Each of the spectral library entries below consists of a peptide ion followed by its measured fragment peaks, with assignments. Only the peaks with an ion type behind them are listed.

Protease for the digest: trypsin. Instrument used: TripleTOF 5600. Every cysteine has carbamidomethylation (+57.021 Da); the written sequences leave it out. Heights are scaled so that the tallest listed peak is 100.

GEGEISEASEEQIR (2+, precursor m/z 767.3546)
175.118; 4 = y1 | 187.071; 6 = b2 | 217.082; 2 = internal SE
244.093; 7 = b3 | 271.172; 3 = y2-NH3 | 288.203; 3 = y2
355.129; 5 = b4-H2O | 373.133; 14 = b4 | 416.259; 7 = y3
458.226; 9 = a5 | 468.211; 4 = b5-H2O | 486.221; 7 = b5
545.306; 9 = y4 | 555.242; 3 = b6-H2O | 573.245; 5 = b6
674.342; 9 = y5 | 684.295; 2 = b7-H2O | 702.296; 6 = b7
761.378; 21 = y6 | 773.334; 4 = b8 | 814.410; 2 = y7-H2O
832.409; 31 = y7 | 860.358; 2 = b9 | 961.462; 17 = y8
989.415; 2 = b10 | 1030.495; 7 = y9-H2O | 1031.483; 2 = y9-NH3
1048.492; 76 = y9 | 1118.457; 2 = b11 | 1143.562; 4 = y10-H2O
1161.570; 26 = y10 | 1290.592; 2 = y11 | 1359.592; 3 = b13
1533.708; 100 = prec
Certainty: 0.99

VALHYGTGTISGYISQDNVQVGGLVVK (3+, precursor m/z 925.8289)
136.075; 17 = imm(Y) | 246.186; 13 = y2 | 345.252; 8 = y3
421.249; 12 = b4 | 572.379; 40 = y6 | 641.336; 4 = b6
671.435; 25 = y7 | 717.380; 13 = b14²⁺ | 799.506; 39 = y8
815.924; 6 = b16-H2O²⁺ | 824.918; 9 = b16²⁺ | 882.433; 19 = b17²⁺
900.453; 11 = b9 | 1012.604; 10 = y10 | 1013.523; 12 = b10
1100.566; 7 = b11 | 1127.639; 21 = y11 | 1139.587; 9 = b12-H2O
1157.584; 21 = b12 | 1216.121; 6 = b24²⁺ | 1255.679; 13 = y12
1265.675; 6 = b25²⁺ | 1315.189; 6 = b26²⁺ | 1320.662; 28 = b13
1324.723; 6 = y13-H2O | 1342.735; 26 = y13 | 1433.744; 21 = b14
1438.815; 6 = y14-NH3 | 1455.825; 19 = y14 | 1648.813; 3 = b16
1762.958; 6 = y17 | 1763.864; 6 = b17 | 1976.968; 8 = b19
2204.112; 15 = b21 | 2775.476; 100 = prec
Certainty: 0.99

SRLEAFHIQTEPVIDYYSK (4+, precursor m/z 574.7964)
110.071; 32 = imm(H) | 120.083; 17 = imm(F) | 129.101; 13 = y1-H2O
136.075; 40 = imm(Y) | 227.111; 16 = b2-NH3 | 234.143; 26 = y2
235.122; 14 = b4-NH3²⁺ | 251.102; 23 = internal YS | 397.213; 24 = y3
421.218; 44 = b7²⁺ | 486.261; 26 = b4 | 557.301; 19 = b5
560.267; 29 = y4 | 592.314; 20 = b10²⁺ | 656.835; 56 = b11²⁺
675.289; 52 = y5 | 704.375; 100 = b6 | 788.380; 65 = y6
813.434; 18 = a7 | 841.434; 48 = b7 | 887.448; 10 = y7
937.484; 2 = b8-NH3 | 954.513; 26 = b8 | 1082.586; 7 = b9
1165.620; 25 = b10-H2O | 1294.662; 20 = b11-H2O | 1312.651; 7 = b11
1409.737; 4 = b12 | 1508.788; 29 = b13
Certainty: 0.99

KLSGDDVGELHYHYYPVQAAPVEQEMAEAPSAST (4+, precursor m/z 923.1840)
120.065; 5 = y1 | 136.075; 3 = imm(Y) | 159.077; 2 = internal SA
169.133; 2 = internal PV-CO | 197.128; 4 = internal PV | 207.095; 7 = y2
271.137; 5 = internal QAA | 325.187; 8 = internal PVQ | 332.125; 4 = internal EMA
343.161; 14 = internal PSAS | 444.208; 15 = y5-H2O | 462.218; 100 = y5
533.252; 17 = y6 | 593.276; 7 = b15³⁺ | 714.312; 6 = internal PVEQEM
733.332; 7 = y8 | 807.865; 5 = b14²⁺ | 864.378; 8 = y9
901.413; 6 = b9 | 986.472; 13 = b26³⁺ | 1014.505; 7 = b10
1087.023; 12 = b19²⁺ | 1161.892; 9 = b32³⁺ | 1190.895; 4 = b33³⁺
1220.585; 4 = b22²⁺ | 1349.135; 3 = b24²⁺ | 1413.654; 4 = b25²⁺
1446.626; 33 = y14 | 1479.667; 3 = y27-NH3²⁺ | 1514.700; 2 = b27²⁺
1517.655; 4 = y15 | 1605.721; 2 = b29-H2O²⁺ | 1777.806; 27 = b15
1973.942; 21 = b17 | 2102.000; 10 = b18 | 2173.039; 25 = b19
2244.079; 70 = b20 | 2569.209; 8 = b23 | 2826.349; 19 = b25
3157.453; 18 = b28 | 3228.479; 30 = b29
Certainty: 0.99

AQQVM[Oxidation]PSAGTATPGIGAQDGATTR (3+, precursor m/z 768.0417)
175.120; 8 = y1 | 258.157; 4 = y2-H2O | 276.164; 4 = y2
328.157; 17 = b3 | 366.171; 6 = y7-NH3²⁺ | 375.170; 6 = internal QVM[Oxidation]
377.207; 5 = y3 | 427.223; 7 = b4 | 485.233; 8 = internal PSAGTA
505.272; 30 = y5 | 510.267; 6 = b5-CH4SO | 572.295; 45 = y12²⁺
574.257; 37 = b5 | 620.294; 12 = y6 | 748.345; 7 = y7
819.394; 21 = y8 | 829.400; 7 = b8 | 876.411; 67 = y9
886.424; 6 = b9 | 969.458; 8 = b10-H2O | 989.486; 9 = y10
1046.506; 17 = y11 | 1141.525; 8 = b12-H2O | 1143.576; 100 = y12
1159.546; 39 = b12 | 1244.618; 8 = y13 | 1313.615; 6 = b14
1710.837; 8 = y19-H2O | 1728.856; 8 = y19
Certainty: 0.99

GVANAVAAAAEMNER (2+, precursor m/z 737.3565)
129.104; 3 = a2 | 157.099; 3 = b2 | 175.122; 6 = y1
186.088; 3 = internal AN | 228.132; 3 = b3 | 285.157; 4 = internal VAN
325.154; 4 = b4-NH3 | 396.185; 13 = b5-NH3 | 413.216; 12 = b5
418.204; 6 = y3 | 495.259; 10 = b6-NH3 | 512.283; 9 = b6
549.244; 13 = y4 | 566.293; 9 = b7-NH3 | 583.318; 7 = b7
637.323; 4 = b8-NH3 | 654.357; 8 = b8 | 678.285; 13 = y5
725.398; 6 = b9 | 728.350; 2 = prec-H2O²⁺ | 728.839; 4 = prec-NH3²⁺
749.326; 28 = y6 | 796.428; 5 = b10 | 820.361; 39 = y7
891.395; 49 = y8 | 908.446; 8 = b11-NH3 | 962.432; 100 = y9
1061.504; 46 = y10 | 1132.539; 14 = y11 | 1246.578; 7 = y12
1317.619; 3 = y13
Certainty: 0.99